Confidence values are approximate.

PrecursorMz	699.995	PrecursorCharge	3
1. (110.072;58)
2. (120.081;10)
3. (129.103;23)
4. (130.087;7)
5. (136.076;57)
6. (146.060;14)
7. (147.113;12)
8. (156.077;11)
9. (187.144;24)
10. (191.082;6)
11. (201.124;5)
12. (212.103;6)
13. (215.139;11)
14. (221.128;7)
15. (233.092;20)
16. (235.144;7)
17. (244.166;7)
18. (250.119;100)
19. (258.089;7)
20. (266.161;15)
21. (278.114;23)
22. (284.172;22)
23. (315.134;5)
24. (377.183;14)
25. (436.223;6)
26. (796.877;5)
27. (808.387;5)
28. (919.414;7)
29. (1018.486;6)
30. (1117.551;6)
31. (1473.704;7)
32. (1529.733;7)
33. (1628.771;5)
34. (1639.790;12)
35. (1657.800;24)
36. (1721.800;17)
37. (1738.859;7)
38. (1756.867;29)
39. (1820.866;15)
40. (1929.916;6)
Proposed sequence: NYVEEEDRFLVC(cam)M(ox)LHK
Estimated probability: 0.90
Chemical formula: C91H140N24O29S2 | Backbone bonds with an ion: 5 of 15 | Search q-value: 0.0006
Peaks accounted for: 250.119 -> a2+; 110.072 -> imm(H); 136.076 -> imm(Y); 1756.867 -> y14-CH4SO+; 1657.800 -> y13-CH4SO+; 278.114 -> b2+; 129.103 -> y1-H2O+; 284.172 -> y2+; 1721.800 -> y13+; 266.161 -> y2-H2O+; 1820.866 -> y14+; 377.183 -> b3+; 147.113 -> y1+; 120.081 -> imm(F); 130.087 -> y1-NH3+; 796.877 -> y12++

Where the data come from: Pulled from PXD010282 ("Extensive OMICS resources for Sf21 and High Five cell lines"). The study covers Spodoptera frugiperda and Trichoplusia ni. Sample conditions: strain: Sf21; material: cells; extract: tryptic peptides, high pH reversed-phase prefractionated; method: MaxQuant Andromeda peak list, HCD FTMS. Peptides were produced with trypsin as the protease. The software merged each recognised isotope cluster into one peak at charge 1.